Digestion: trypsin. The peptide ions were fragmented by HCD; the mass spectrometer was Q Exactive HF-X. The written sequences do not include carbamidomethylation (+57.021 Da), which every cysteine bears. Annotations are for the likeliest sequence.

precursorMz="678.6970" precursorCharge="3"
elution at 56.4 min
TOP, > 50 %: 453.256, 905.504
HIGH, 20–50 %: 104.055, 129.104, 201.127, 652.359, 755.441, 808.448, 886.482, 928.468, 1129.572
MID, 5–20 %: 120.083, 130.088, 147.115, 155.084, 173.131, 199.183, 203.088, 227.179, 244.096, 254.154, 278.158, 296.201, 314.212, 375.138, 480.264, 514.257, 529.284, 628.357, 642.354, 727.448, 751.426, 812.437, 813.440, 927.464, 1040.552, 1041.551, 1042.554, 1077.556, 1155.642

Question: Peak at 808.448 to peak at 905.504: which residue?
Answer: A residue mass of 97.053, that of proline (P), matches the observed gap of 97.056.

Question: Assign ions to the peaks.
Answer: y(1) = 147.115, y(2) = 278.158, y(5) = 652.359, y(6) = 751.426, y(7) = 808.448, y(8) = 905.504, y(8)++ = 453.256, y(10) = 1077.556, b(6) = 642.354, b(7) = 755.441, b(8) = 886.482, b(11) = 1129.572, y(1)-H2O = 129.104, y(1)-NH3 = 130.088, a(7) = 727.448, internal PG = 155.084, internal MA = 203.088, internal AGD = 244.096, internal PGV = 254.154, internal MAGD = 375.138, internal PGVFQ = 529.284, internal PGVFQV = 628.357, immonium M = 104.055, immonium F = 120.083

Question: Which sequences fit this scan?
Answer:
  KIGVDEIMAGDPGVFQVMK - 0.99

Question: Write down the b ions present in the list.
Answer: b6, b7, b8 and b11.